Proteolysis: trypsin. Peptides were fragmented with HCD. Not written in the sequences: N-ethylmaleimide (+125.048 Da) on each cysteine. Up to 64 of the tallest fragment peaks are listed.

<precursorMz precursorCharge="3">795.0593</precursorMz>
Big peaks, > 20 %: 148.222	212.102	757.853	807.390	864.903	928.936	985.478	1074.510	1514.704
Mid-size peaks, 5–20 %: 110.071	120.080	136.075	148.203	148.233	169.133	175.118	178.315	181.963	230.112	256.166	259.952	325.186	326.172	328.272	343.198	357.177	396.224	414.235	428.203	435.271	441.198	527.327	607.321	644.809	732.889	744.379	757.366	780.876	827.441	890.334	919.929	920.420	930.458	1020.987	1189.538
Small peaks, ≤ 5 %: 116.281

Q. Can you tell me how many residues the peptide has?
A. It contains 22 residues.

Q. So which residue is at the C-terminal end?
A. It is arginine (R).

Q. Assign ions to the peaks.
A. 110.071 (H immonium), 120.080 (F immonium), 175.118 (y1), 212.102 (b3-H2O), 230.112 (b3), 256.166 (int. ALA), 325.186 (b4-H2O), 326.172 (int. VPE), 343.198 (b4), 357.177 (int. LQD), 396.224 (b5-H2O), 414.235 (b5), 435.271 (y3), 441.198 (int. DVPE), 607.321 (y5), 644.809 (y11^2), 744.379 (y6), 757.853 (y13^2), 807.390 (y14^2), 864.903 (y15^2), 919.929 (y16-H2O^2), 920.420 (y16-NH3^2), 928.936 (y16^2), 930.458 (y7), 985.478 (y17^2), 1020.987 (y18^2), 1074.510 (y9), 1189.538 (y10), 1514.704 (y13)

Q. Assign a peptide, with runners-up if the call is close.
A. {"ASALALQDVPEVN[Deamidated]SGWHGDFIR": 0.99}

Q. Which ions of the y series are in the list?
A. y1, y3, y5, y6, y7, y9, y10, y11, y13, y14, y15, y16, y17 and y18.

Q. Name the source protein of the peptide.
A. Acetyltransferase component of pyruvate dehydrogenase complex (RHTO0S_08e01816g, A0A061B0V2, Rhodotorula toruloides), residues 413 to 434; it is shared, with other genes numbering 3.

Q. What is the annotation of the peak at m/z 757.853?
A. m/z 757.853 represents y13^2, namely the last 13 residues (PEVNSGWHGDFIR), charge 2+.